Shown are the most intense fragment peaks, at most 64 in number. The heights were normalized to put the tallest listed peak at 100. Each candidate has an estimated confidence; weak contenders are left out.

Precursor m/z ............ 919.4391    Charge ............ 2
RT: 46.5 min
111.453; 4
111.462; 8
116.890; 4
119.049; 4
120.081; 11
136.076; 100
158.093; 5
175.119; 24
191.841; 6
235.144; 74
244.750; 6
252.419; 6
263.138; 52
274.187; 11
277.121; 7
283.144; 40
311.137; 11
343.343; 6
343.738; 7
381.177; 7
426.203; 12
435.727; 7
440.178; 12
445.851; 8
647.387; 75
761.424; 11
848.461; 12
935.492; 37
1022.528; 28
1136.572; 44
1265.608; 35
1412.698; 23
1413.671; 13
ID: YVYFENSSSNPYLVR [0.99]
Chemical formula: C85H120N20O26
Mass error: -2.5 ppm
Matched intensity: 87%
Protein: Metastasis-associated protein MTA2 (MTA2, O94776)
Protein positions: 11-25
Taxon: Homo sapiens
Stretches of unproven order: Y1-V2, P11-L13
Peak annotations:
mz,ion
175.119,y1
274.187,y2
647.387,y5
761.424,y6
848.461,y7
935.492,y8
1022.528,y9
1136.572,y10
1265.608,y11
1412.698,y12
263.138,b2
426.203,b3
158.093,y1-NH3
235.144,a2
283.144,internal-YF-CO
311.137,internal-YF
440.178,internal-YFE
120.081,immonium F
136.076,immonium Y

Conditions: Origin (species): Homo sapiens. Fragmentation mode: HCD.